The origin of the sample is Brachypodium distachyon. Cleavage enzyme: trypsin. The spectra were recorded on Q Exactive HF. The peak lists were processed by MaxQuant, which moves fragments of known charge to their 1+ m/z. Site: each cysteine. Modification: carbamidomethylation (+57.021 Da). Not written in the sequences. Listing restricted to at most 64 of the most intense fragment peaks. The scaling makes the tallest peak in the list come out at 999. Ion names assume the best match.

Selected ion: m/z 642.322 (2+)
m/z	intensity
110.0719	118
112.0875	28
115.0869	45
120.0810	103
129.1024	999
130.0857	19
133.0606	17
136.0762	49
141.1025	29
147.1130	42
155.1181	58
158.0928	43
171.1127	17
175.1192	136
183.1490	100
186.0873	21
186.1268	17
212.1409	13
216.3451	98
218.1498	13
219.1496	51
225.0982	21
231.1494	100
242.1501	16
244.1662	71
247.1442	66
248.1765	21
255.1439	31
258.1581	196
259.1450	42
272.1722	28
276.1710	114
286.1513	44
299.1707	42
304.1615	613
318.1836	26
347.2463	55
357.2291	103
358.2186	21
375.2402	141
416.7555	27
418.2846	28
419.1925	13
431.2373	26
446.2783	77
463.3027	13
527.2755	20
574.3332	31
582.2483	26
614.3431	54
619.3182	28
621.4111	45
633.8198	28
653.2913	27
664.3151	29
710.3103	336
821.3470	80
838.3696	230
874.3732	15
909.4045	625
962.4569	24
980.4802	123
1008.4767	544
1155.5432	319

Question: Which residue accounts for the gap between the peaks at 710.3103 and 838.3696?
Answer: Here the gap is 128.0593, a match for glutamine (Q) with its residue mass of 128.0586.

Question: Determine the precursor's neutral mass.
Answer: Using (m/z − 1.00728) × 2, the mass is 1282.629 Da.

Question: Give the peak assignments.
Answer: 175.1192 [y1] | 304.1615 [y2] | 419.1925 [y3] | 582.2483 [y4] | 653.2913 [y5] | 710.3103 [y6] | 838.3696 [y7] | 909.4045 [y8] | 1008.4767 [y9] | 1155.5432 [y10] | 276.1710 [b2] | 375.2402 [b3] | 446.2783 [b4] | 574.3332 [b5] | 980.4802 [b9] | 158.0928 [y1-NH3] | 286.1513 [y2-H2O] | 821.3470 [y7-NH3] | 258.1581 [b2-H2O] | 259.1450 [b2-NH3] | 357.2291 [b3-H2O] | 358.2186 [b3-NH3] | 248.1765 [a2] | 347.2463 [a3] | 418.2846 [a4] | 171.1127 [internal VA] | 186.0873 [internal QG] | 219.1496 [internal FV-CO] | 247.1442 [internal FV] | 299.1707 [internal VAQ] | 318.1836 [internal FVA] | 112.0875 [immonium R-NH3] | 120.0810 [immonium F] | 136.0762 [immonium Y]

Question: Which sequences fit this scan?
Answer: {"KFVAQGAYDT[Formyl]R": "fairly high"}

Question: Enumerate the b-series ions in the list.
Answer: b2, b3, b4, b5 and b9.

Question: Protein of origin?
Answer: Vacuolar proton pump subunit B (LOC100844274, I1HQW0), residues 439 to 449 (other genes whose proteins hold it: 2).

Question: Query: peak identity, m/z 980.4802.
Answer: m/z 980.4802 is due to b9, that is, the first 9 residues (KFVAQGAYD), charge 1+.